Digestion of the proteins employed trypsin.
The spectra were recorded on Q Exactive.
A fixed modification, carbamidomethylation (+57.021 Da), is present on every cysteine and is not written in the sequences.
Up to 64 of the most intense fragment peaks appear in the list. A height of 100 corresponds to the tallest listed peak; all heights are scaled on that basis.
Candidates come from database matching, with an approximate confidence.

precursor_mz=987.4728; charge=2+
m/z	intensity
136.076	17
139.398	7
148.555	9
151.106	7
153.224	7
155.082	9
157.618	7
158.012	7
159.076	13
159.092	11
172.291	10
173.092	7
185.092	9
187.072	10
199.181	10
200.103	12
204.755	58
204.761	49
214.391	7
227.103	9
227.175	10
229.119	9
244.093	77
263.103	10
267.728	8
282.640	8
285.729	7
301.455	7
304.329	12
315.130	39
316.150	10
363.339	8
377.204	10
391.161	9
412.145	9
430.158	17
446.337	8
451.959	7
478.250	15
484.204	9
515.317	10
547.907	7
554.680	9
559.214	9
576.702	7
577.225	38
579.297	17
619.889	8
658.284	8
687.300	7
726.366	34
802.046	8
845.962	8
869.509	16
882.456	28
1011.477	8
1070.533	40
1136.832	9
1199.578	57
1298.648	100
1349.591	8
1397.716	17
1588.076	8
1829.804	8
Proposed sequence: DAGADFVVESTGVFTTTEK
Estimated confidence: firm, 99%
Mods: none | Molecular formula: C86H132N20O33 | Calculated mass: 1972.9266 Da | Mass error: +2.3 ppm | Cleavages seen: 13 of 18 | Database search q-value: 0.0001 | Neutral mass: 1972.931 Da | Order not fixed by the main ion series: D1-A2, S10-T11, G12-V13, T17-K19
Ions assigned: a2 = 159.076, b2 = 187.072, int. AGA = 200.103, int. VE = 229.119, b3 = 244.093, int. DF = 263.103, b4 = 315.130, int. VES = 316.150, y3 = 377.204, int. GADF = 391.161, b5-H2O = 412.145, b5 = 430.158, y4 = 478.250, b6-H2O = 559.214, b6 = 577.225, y5 = 579.297, b7-H2O = 658.284, y6 = 726.366, y8 = 882.456, y10 = 1070.533, y11 = 1199.578, y12 = 1298.648, y13 = 1397.716